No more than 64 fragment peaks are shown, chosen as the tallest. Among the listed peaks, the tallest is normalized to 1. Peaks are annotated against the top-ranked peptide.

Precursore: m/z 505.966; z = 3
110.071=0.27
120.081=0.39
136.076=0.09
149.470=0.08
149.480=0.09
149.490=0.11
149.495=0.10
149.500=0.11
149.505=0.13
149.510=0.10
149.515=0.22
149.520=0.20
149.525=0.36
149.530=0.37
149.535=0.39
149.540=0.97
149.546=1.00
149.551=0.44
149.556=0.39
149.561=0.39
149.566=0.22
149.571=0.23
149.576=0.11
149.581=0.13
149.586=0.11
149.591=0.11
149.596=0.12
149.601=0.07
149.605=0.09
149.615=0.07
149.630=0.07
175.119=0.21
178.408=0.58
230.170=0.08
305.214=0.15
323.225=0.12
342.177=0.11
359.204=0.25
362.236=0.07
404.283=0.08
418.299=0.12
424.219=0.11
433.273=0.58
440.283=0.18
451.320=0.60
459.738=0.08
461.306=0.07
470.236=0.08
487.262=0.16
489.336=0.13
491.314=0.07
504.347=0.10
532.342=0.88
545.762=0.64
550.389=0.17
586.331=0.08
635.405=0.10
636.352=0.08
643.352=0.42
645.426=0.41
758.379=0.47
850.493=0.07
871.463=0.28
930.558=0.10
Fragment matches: 175.119: y1+ +R | 359.204: y3+ +PS | 487.262: y4+ +Q | 586.331: y5+ +V | 643.352: y6+ +G | 758.379: y7+ +N(+0.98) | 871.463: y8+ +L | 433.273: b1+ +(+304.21)-Q | 532.342: b2+ +V | 645.426: b3+ +L | 930.558: b6+ +LN(+0.98)G | 342.177: y3-NH3+ | 470.236: y4-NH3+ | 504.347: a2+ | 305.214: whole tag
Leading candidate: (+304.21)-QVLLN(+0.98)GVQPSR
Reliability: 99%
Not ruled out: none close
Modifications: a TMTpro tag on the N-terminus and deamidation on N5
Theoretical neutral mass: 1514.8741 Da
Bond coverage: 9 of 10
Protein match: Complement C3 (C3, Q2UVX4)
Position in protein: 304-314
Protein's organism: Bos taurus

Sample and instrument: The sample is from Homo sapiens. Sample conditions: strain: HCT116; material: cell lysate; extract: soluble fraction after 48-58 °C heat gradient; multiplexed treatments: water control, O-acetyl-ADP-ribose, ADP-ribose, nicotinamide, NAD, AMP (1 mM each). Protease: trypsin. Acquired on Orbitrap Fusion Lumos with HCD.